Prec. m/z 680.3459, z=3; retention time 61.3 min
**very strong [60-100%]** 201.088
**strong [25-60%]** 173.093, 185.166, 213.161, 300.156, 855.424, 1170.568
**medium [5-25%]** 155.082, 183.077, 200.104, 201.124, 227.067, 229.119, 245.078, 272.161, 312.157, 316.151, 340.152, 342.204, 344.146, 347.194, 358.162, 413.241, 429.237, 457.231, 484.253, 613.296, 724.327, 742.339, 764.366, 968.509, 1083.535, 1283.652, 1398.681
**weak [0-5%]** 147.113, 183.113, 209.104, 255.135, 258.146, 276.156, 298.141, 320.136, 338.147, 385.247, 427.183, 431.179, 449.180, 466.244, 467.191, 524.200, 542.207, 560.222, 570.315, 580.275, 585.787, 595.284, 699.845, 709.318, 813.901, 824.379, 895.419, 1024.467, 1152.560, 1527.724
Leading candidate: AQ(+0.98)VLVEDISDILEEHAEK
Reliability: very strong
Mods: deamidation on Q2 | Elemental formula: C88H143N21O34 | Error: +2.6 ppm | Share of listed intensity explained: 89% | Bonds covered: 16 of 17 | Source protein: Rho guanine nucleotide exchange factor 16 (ARHGEF16, Q5VV41) | Protein positions: 352-369 | Taxon: Homo sapiens | Neutral mass: 2038.016 Da
Peak identities: 147.113 y1 | 173.093 a2 | 183.077 b2-H2O | 183.113 int. IS-H2O | 185.166 int. VL-CO | 201.088 b2 | 201.124 int. IS | 209.104 int. HA | 213.161 int. VL | 227.067 int. ED-H2O | 229.119 int. Q(+0.98)V | 245.078 int. ED | 258.146 y2-H2O | 272.161 a3 | 276.156 y2 | 298.141 int. DIS-H2O | 300.156 b3 | 316.151 int. DIS | 320.136 int. EHA-H2O | 338.147 int. EHA | 340.152 int. EDI-H2O | 342.204 int. Q(+0.98)VL | 344.146 int. VED | 347.194 y3 | 358.162 int. EDI | 385.247 a4 | 413.241 b4 | 429.237 int. ISDI | 431.179 int. DISD | 457.231 int. LVED | 466.244 y4-H2O | 467.191 int. EEHA | 484.253 y4 | 585.787 y10^2 | 595.284 y5-H2O | 613.296 y5 | 699.845 y12^2 | 724.327 y6-H2O | 742.339 y6 | 764.366 y13^2 | 813.901 y14^2 | 855.424 y7 | 968.509 y8 | 1083.535 y9 | 1152.560 y10-H2O | 1170.568 y10 | 1283.652 y11 | 1398.681 y12 | 1527.724 y13

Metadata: Sample species: Homo sapiens. Protease used: trypsin. Fragment ions were generated by HCD.